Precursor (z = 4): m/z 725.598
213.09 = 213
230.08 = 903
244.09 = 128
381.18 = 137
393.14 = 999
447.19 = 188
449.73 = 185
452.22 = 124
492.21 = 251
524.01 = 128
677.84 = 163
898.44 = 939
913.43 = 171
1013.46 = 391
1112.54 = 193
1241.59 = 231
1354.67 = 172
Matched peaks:
* 213.09 = internal-PD
* 230.08 = b2
* 244.09 = internal-QD
* 393.14 = b3
* 449.73 = y8++
* 492.21 = b4
* 677.84 = y12++
* 898.44 = y8
* 913.43 = y16++
* 1013.46 = y9
* 1112.54 = y10
* 1241.59 = y11
* 1354.67 = y12
Best match: DNYVPDVSALEQDVIEVDPESHGMLK
Estimated probability: 0.90
PTMs: none | Formula: C125H195N31O46S | Monoisotopic mass: 2898.3593 Da | Cleavages seen: 9 of 25 | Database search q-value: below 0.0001 | Protein match: Small ribosomal subunit protein eS17 (NEZAVI_LOCUS11245, A0A9P0HI93) | Organism: Nezara viridula | Observed mass: 2898.363 Da

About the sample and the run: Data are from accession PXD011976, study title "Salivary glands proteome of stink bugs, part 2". The specimen is from Nezara viridula. Conditions of this sample: material: salivary glands; sex and stage: mature female; extract: soluble protein extract, trypsin digest. The digestion used trypsin. Which instrument? Q Exactive Plus.